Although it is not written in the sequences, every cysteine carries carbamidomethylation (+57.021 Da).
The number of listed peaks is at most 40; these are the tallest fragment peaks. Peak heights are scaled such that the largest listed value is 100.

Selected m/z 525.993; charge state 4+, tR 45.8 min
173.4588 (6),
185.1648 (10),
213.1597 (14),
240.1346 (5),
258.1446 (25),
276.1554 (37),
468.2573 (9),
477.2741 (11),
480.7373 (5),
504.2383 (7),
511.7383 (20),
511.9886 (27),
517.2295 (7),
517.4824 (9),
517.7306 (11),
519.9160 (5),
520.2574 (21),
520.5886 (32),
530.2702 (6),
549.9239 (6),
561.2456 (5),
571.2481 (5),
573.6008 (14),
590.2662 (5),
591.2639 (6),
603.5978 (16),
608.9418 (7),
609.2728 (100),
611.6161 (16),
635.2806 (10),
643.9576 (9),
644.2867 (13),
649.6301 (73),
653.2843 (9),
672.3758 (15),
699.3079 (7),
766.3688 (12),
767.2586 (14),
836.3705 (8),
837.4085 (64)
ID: GPNNAHIQQVGDRCYDEK [99%]
Molecular formula: C86H133N29O31S
Calculated mass: 2099.9443 Da
Backbone bonds with an ion: 11 of 17
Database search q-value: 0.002
Order not shown by the fragments: G11-D16, E17-K18
Assignments: 276.1554 y(2) +EK; 571.2481 y(9)^2; 635.2806 y(10)^2 +Q; 699.3079 y(11)^2 +Q; 504.2383 y(12)^3 +I; 549.9239 y(13)^3 +H; 573.6008 y(14)^3 +A; 611.6161 y(15)^3 +N; 649.6301 y(16)^3 +N; 511.7383 y(17)^4 +P; 591.2639 b(6); 480.7373 b(9)^2 +IQQ; 530.2702 b(10)^2 +V; 609.2728 b(16)^3; 258.1446 y(2)-18; 511.9886 y(17)^4 isotope

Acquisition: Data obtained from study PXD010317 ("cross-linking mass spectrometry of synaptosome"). Sample organism: Mus musculus. The sample: run type: fraction series; strain: C57BL/6; material: hippocampus; extract: synaptosome fraction; treatment: DSSO cross-linking; fraction: SCX fraction 19. Proteolytic enzyme: trypsin. Acquisition: CID on LTQ Orbitrap Elite.